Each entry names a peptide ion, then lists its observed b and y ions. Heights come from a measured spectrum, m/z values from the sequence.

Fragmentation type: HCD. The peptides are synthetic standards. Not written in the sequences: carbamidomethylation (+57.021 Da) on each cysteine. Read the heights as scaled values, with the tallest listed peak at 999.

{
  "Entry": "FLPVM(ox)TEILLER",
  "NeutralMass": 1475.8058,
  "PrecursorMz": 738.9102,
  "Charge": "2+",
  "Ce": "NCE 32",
  "mz": [175.119, 261.160, 304.162, 358.213, 417.246, 510.773, 530.330, 560.308, 608.834, 643.414, 665.376, 772.456, 873.504, 1020.539, 1119.608, 1216.661],
  "int": [67, 84, 44, 19, 61, 42, 111, 47, 999, 154, 51, 145, 404, 460, 119, 307],
  "label": ["y1", "b2", "y2", "b3", "y3", "y8 2+", "y4", "y9 2+", "y10 2+", "y5", "y11 2+", "y6", "y7", "y8", "y9", "y10"]
}

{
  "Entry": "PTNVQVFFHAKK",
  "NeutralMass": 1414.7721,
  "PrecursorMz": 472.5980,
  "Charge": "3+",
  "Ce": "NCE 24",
  "mz": [147.113, 199.108, 242.156, 313.151, 346.245, 389.224, 412.219, 483.304, 502.787, 540.278, 552.322, 609.343, 630.372, 635.341, 639.346, 659.867, 777.441, 786.414, 876.509, 1004.568],
  "int": [58, 34, 37, 8, 12, 27, 24, 41, 12, 62, 27, 102, 56, 82, 60, 999, 58, 9, 28, 9],
  "label": ["y1", "b2", "y4 2+", "b3", "y3", "y6 2+", "b4", "y4", "y8 2+", "b5", "y9 2+", "y10 2+", "y5", "b11 2+", "b6", "y11 2+", "y6", "b7", "y7", "y8"]
}

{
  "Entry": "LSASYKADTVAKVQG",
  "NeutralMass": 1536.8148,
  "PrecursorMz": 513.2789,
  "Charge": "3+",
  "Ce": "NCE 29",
  "mz": [201.123, 204.098, 272.160, 301.187, 303.166, 418.711, 431.261, 469.235, 502.298, 508.790, 590.322, 601.367, 633.838, 669.357, 702.414, 712.873, 817.441, 836.415, 888.479, 937.463, 1016.573, 1036.531],
  "int": [359, 167, 13, 19, 129, 12, 112, 13, 290, 118, 141, 67, 235, 766, 59, 999, 71, 81, 141, 54, 33, 14],
  "label": ["b2", "y2", "b3", "y6 2+", "y3", "b8 2+", "y4", "b9 2+", "y5", "y10 2+", "y11 2+", "y6", "y12 2+", "y13 2+", "y7", "y14 2+", "y8", "b8", "y9", "b9", "y10", "b10"]
}

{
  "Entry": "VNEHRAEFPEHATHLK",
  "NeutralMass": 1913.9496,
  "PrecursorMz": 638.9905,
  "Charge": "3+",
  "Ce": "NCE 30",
  "mz": [147.113, 214.119, 260.197, 353.703, 397.256, 418.704, 492.238, 498.303, 540.285, 569.341, 605.286, 673.815, 706.399, 709.334, 718.376, 759.858, 786.905, 828.387, 836.401, 851.426, 884.929, 908.448, 932.495, 983.469, 1209.565],
  "int": [888, 300, 472, 621, 176, 808, 645, 330, 348, 613, 170, 326, 633, 404, 133, 399, 565, 555, 896, 739, 186, 750, 955, 999, 447],
  "label": ["y1", "b2", "y2", "y6 2+", "y3", "b7 2+", "b8 2+", "y4", "y9 2+", "y5", "b10 2+", "b11 2+", "y6", "b12 2+", "y12 2+", "b13 2+", "y13 2+", "b14 2+", "b7", "y14 2+", "b15 2+", "y15 2+", "y8", "b8", "b10"]
}

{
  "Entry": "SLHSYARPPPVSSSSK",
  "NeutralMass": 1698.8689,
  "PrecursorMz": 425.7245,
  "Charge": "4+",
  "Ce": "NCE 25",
  "mz": [147.113, 201.123, 234.145, 248.124, 304.828, 321.177, 337.179, 338.182, 408.209, 408.212, 425.214, 456.738, 495.241, 505.264, 553.791, 594.309, 603.325],
  "int": [107, 45, 47, 48, 122, 109, 73, 60, 187, 187, 487, 999, 739, 619, 115, 58, 141],
  "label": ["y1", "b2", "y2", "y5 2+", "b8 3+", "y3", "b9 3+", "b3", "y4", "b7 2+", "b4", "b8 2+", "y5", "b9 2+", "b10 2+", "y6", "b11 2+"]
}

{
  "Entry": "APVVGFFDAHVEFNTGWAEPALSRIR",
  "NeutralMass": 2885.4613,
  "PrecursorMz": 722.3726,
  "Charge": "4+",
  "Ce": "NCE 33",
  "mz": [169.097, 175.119, 268.166, 367.234, 406.759, 521.261, 599.838, 628.349, 661.678, 678.873, 685.357, 735.894, 772.722, 809.428, 812.510, 840.752, 873.950, 906.798, 923.484, 992.013, 1027.532, 1158.580, 1260.625],
  "int": [999, 518, 738, 245, 280, 122, 81, 204, 227, 109, 382, 262, 222, 359, 173, 812, 510, 181, 492, 300, 353, 167, 204],
  "label": ["b2", "y1", "b3", "b4", "y7 2+", "b10 2+", "y10 2+", "y11 2+", "y17 3+", "y12 2+", "y18 3+", "y13 2+", "y20 3+", "y14 2+", "y7", "y22 3+", "y15 2+", "y24 3+", "y16 2+", "y17 2+", "y18 2+", "y20 2+", "y22 2+"]
}

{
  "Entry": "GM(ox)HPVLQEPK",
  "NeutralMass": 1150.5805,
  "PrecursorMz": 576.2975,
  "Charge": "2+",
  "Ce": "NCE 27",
  "mz": [147.113, 205.064, 244.166, 342.123, 373.208, 405.740, 474.269, 501.267, 538.244, 547.787, 614.351, 651.328, 713.419, 779.387, 810.472, 908.429, 947.531],
  "int": [70, 60, 346, 370, 55, 52, 745, 48, 51, 37, 55, 41, 38, 55, 999, 215, 147],
  "label": ["y1", "b2", "y2", "b3", "y3", "y7 2+", "y8 2+", "y4", "b5", "y9 2+", "y5", "b6", "y6", "b7", "y7", "b8", "y8"]
}

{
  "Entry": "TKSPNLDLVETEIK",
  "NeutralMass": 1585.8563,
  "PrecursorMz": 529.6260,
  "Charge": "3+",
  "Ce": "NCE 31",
  "mz": [147.113, 230.150, 260.197, 264.642, 317.182, 321.184, 359.703, 378.698, 389.239, 416.245, 435.240, 490.287, 528.278, 530.300, 619.330, 641.362, 679.364, 718.398, 743.412, 756.389, 831.482, 869.473, 946.509, 968.541, 1059.593],
  "int": [134, 201, 276, 57, 67, 41, 70, 158, 47, 13, 28, 333, 258, 53, 999, 87, 13, 789, 30, 517, 375, 252, 227, 10, 25],
  "label": ["y1", "b2", "y2", "b5 2+", "b3", "b6 2+", "y6 2+", "b7 2+", "y3", "y7 2+", "b8 2+", "y4", "b5", "y9 2+", "y5", "b6", "y12 2+", "y6", "y13 2+", "b7", "y7", "b8", "y8", "b9", "y9"]
}

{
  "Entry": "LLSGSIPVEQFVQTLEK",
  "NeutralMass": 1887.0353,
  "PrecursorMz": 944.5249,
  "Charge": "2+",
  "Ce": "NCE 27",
  "mz": [147.113, 227.175, 389.239, 458.261, 571.345, 618.346, 659.356, 831.441, 992.541, 1121.584, 1317.705, 1430.789],
  "int": [34, 58, 28, 165, 84, 45, 167, 48, 44, 60, 999, 61],
  "label": ["y1", "b2", "y3", "b5", "b6", "y5", "y11 2+", "y15 2+", "y8", "y9", "y11", "y12"]
}

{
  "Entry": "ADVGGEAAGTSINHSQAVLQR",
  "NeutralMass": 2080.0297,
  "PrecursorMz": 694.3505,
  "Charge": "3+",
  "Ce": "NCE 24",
  "mz": [175.119, 187.071, 286.140, 303.178, 343.161, 400.183, 416.262, 469.762, 515.330, 526.783, 529.225, 583.325, 586.367, 600.262, 626.841, 671.299, 677.365, 705.876, 714.426, 728.321, 741.395, 776.913, 801.458, 829.369, 841.434, 869.945, 889.937, 898.456, 938.517, 947.990, 1005.504, 1052.560, 1165.644, 1252.676, 1410.745],
  "int": [13, 77, 88, 9, 96, 36, 26, 12, 12, 20, 97, 20, 17, 81, 75, 66, 83, 555, 16, 11, 501, 603, 33, 6, 144, 354, 60, 999, 17, 94, 11, 27, 5, 7, 4],
  "label": ["y1", "b2", "b3", "y2", "b4", "b5", "y3", "y8 2+", "y4", "y9 2+", "b6", "y10 2+", "y5", "b7", "y11 2+", "b8", "y12 2+", "y13 2+", "y6", "b9", "y14 2+", "y15 2+", "y7", "b10", "y16 2+", "y17 2+", "b19 2+", "y18 2+", "y8", "y19 2+", "y20 2+", "y9", "y10", "y11", "y13"]
}

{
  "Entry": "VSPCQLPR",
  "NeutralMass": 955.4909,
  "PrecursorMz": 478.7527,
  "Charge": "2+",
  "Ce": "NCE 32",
  "mz": [175.119, 187.108, 272.172, 337.176, 385.256, 385.703, 429.219, 513.314, 673.345, 770.398, 857.430],
  "int": [17, 118, 93, 52, 73, 999, 70, 220, 363, 537, 47],
  "label": ["y1", "b2", "y2", "y5 2+", "y3", "y6 2+", "y7 2+", "y4", "y5", "y6", "y7"]
}